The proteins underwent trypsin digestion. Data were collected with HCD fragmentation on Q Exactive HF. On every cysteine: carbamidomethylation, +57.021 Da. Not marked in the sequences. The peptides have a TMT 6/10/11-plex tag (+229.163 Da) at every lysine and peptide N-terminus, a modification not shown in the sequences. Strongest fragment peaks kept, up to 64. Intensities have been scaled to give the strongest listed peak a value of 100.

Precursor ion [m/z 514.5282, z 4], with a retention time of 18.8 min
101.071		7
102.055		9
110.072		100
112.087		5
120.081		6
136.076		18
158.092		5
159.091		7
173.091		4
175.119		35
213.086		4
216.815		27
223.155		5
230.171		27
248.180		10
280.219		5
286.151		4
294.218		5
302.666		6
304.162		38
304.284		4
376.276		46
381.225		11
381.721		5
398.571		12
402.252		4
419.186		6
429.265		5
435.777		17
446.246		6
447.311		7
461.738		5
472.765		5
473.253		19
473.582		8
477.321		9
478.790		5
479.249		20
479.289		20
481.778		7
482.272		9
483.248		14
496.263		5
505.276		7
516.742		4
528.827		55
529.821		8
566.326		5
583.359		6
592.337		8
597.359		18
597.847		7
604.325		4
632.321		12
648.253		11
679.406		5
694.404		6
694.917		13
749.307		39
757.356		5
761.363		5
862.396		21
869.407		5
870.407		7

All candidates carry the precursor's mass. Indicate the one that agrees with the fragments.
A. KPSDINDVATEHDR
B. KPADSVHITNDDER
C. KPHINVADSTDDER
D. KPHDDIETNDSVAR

Option B: KPADSVHITNDDER. How many b and y ions match? 2 for A, 12 for B, 4 for C and 2 for D.

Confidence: 99%
Annotated peaks: Imm-H = 110.07, b(6)²⁺ = 528.83, y(6) = 749.31, y(2) = 304.16, y(1) = 175.12, intact tag = 230.17, y(7) = 862.40, b(5)²⁺ = 479.29, b(7)²⁺ = 597.36, b(4)²⁺ = 435.78, b(7)³⁺ = 398.57, y(5) = 648.25, Imm-E = 102.06, y(3) = 419.19, y(1)-NH3 = 158.09, b(1)²⁺ = 294.22, Imm-R-NH3 = 112.09, y(2)-H2O = 286.15